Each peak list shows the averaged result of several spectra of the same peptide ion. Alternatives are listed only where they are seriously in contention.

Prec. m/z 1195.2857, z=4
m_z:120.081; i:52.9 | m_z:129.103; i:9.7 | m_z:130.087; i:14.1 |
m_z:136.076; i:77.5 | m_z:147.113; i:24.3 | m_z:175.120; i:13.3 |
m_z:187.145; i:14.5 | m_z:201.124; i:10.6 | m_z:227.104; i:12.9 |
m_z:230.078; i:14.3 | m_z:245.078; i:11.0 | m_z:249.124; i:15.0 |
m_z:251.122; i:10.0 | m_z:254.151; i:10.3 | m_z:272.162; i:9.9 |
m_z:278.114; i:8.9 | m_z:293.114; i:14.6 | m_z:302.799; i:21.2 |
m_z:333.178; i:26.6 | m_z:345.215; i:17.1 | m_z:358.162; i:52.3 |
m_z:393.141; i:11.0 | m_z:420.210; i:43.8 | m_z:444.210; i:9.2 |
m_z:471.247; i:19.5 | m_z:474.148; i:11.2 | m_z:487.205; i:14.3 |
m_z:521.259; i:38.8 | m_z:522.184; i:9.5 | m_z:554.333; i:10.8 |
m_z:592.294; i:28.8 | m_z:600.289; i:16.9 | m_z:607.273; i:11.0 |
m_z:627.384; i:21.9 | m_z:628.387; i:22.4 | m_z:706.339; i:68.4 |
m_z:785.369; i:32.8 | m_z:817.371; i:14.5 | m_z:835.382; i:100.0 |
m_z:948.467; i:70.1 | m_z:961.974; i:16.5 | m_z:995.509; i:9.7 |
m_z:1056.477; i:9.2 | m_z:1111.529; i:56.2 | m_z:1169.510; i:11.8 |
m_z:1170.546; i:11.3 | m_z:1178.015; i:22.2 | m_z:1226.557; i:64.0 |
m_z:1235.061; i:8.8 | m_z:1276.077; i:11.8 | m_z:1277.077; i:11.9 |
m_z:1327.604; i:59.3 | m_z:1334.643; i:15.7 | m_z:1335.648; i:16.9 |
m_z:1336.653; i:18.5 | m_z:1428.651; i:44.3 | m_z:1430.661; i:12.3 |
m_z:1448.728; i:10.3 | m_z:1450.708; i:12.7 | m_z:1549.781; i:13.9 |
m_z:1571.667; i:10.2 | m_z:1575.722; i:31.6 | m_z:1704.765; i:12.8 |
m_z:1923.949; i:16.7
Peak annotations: 147.113 [y1] | 333.178 [y3] | 420.210 [y4] | 521.259 [y5] | 592.294 [y6] | 706.339 [y7] | 835.382 [y8] | 948.467 [y9] | 1111.529 [y10] | 1226.557 [y11] | 1327.604 [y12] | 1428.651 [y13] | 1575.722 [y14] | 1704.765 [y15] | 358.162 [b3] | 471.247 [b4] | 600.289 [b5] | 785.369 [b7] | 995.509 [b9] | 1336.653 [b12] | 1450.708 [b13] | 1056.477 [b19^2] | 1178.015 [b21^2] | 129.103 [y1-H2O] | 130.087 [y1-NH3] | 817.371 [y8-H2O] | 1169.510 [b21-NH3^2] | 1276.077 [b23-H2O^2] | 201.124 [a2] | 230.078 [DN internal] | 245.078 [DE internal] | 249.124 [FT internal] | 278.114 [NY internal] | 293.114 [YE internal] | 393.141 [DNY internal] | 444.210 [TIDN internal] | 474.148 [DDQD internal] | 487.205 [DELE internal] | 522.184 [DNYE internal] | 120.081 [imm. F] | 136.076 [imm. Y]
Rank 1: LDELEGQPIGHFNGTC[Carbamidomethyl]IDDQDITIDNYEFTTDYLENATSGEK
ID confidence: 99%
Alternative assignments: nothing close
Mods: carbamidomethylation on C16 | Elemental formula: C205H305N51O79S | Monoisotopic mass: 4777.1137 Da | Stretches of unproven order: L1-E3, G6-Q7, P8-I9, G10-F12, G14-D19, Q20-D21, I22-Y27, G40-E41

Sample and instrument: organism=Escherichia coli. Fragmentation was done with HCD.